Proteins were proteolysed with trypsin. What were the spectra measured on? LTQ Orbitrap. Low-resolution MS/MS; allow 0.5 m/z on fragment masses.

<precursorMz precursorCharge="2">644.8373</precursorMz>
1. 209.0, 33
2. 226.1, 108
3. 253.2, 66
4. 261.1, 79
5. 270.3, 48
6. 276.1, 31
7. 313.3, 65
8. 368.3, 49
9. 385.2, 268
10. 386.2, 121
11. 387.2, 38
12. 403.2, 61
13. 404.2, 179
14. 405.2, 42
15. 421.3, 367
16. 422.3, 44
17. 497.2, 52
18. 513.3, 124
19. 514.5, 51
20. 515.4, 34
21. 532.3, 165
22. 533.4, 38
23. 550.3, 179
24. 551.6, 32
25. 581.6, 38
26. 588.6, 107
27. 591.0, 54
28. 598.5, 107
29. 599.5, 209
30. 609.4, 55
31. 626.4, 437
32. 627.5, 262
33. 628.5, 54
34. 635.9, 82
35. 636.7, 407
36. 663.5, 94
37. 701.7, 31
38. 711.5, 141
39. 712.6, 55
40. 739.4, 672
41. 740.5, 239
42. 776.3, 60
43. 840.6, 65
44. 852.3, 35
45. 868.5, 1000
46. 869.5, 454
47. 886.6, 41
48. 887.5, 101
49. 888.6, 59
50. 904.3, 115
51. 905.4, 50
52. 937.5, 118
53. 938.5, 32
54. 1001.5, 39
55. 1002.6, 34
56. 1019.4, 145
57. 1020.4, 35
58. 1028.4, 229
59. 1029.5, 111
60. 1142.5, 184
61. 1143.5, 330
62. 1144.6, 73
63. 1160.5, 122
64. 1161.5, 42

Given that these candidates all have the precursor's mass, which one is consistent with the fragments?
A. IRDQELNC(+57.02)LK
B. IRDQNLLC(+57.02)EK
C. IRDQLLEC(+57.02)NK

C - IRDQLLEC(+57.02)NK.

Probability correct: 99%
Peak annotations:
| m/z | ion |
|---|---|
| 253.2 | b2-NH3 |
| 261.1 | y2 |
| 270.3 | b2 |
| 368.3 | b3-NH3 |
| 385.2 | b3 |
| 403.2 | y3-H2O |
| 404.2 | y3-NH3 |
| 405.2 | y3-NH3 isotope |
| 421.3 | y3 |
| 422.3 | y3 isotope |
| 513.3 | b4 |
| 514.5 | b4 isotope |
| 532.3 | y4-H2O |
| 550.3 | y4 |
| 588.6 | y9++ |
| 609.4 | b5-NH3 |
| 626.4 | b5 |
| 635.9 | precursor-H2O++ |
| 636.7 | precursor-NH3++ |
| 663.5 | y5 |
| 711.5 | a6 |
| 739.4 | b6 |
| 740.5 | b6 isotope |
| 776.3 | y6 |
| 840.6 | a7 |
| 868.5 | b7 |
| 869.5 | b7 isotope |
| 886.6 | y7-H2O |
| 887.5 | y7-NH3 |
| 888.6 | y7-NH3 isotope |
| 904.3 | y7 |
| 905.4 | y7 isotope |
| 1001.5 | y8-H2O |
| 1019.4 | y8 |
| 1020.4 | y8 isotope |
| 1028.4 | b8 |
| 1029.5 | b8 isotope |
| 1142.5 | b9 |